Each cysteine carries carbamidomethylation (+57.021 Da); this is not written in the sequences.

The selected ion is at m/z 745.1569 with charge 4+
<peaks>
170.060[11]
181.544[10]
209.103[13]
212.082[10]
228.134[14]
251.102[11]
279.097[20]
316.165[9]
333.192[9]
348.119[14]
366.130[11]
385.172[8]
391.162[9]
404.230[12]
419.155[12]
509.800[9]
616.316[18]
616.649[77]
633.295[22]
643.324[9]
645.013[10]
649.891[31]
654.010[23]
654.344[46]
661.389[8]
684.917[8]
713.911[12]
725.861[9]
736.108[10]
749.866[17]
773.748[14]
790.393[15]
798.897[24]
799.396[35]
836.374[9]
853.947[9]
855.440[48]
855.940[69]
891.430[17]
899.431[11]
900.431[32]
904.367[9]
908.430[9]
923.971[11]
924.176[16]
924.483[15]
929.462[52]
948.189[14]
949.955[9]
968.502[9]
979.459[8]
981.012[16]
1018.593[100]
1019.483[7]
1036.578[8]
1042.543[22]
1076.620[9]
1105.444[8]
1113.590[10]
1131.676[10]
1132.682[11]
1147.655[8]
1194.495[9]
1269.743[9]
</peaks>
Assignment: HAEQQASRPPPPNSVIHLPFIIVNTSK - 0.90
Theoretical neutral mass: 2976.5934 Da
Backbone bonds with an ion: 7 of 26
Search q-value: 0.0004
Organism: Homo sapiens
Peak annotations: 209.10 [b2], 509.80 [y9++], 616.32 [b17+++], 654.01 [b18+++], 654.34 [b18+++ isotope], 661.39 [y6], 798.90 [b15++], 799.40 [b15++ isotope], 855.44 [b16++], 855.94 [b16++ isotope], 908.43 [b8], 923.97 [b17++], 1018.59 [y9], 1131.68 [y10], 1132.68 [y10 isotope]

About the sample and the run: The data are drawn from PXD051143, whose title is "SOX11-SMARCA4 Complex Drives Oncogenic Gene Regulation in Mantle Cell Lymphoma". The biological source of the sample is Homo sapiens. Recorded for this sample: strain: JVM2; material: nuclear protein extract; genotype: BioID2 only (control); treatment: doxycycline 0.1 ug/mL and biotin 50 uM; time: 24 h; extract: streptavidin pull-down of biotinylated proteins. Enzyme: trypsin. MS instrument: Orbitrap Fusion Lumos | fragmentation: HCD.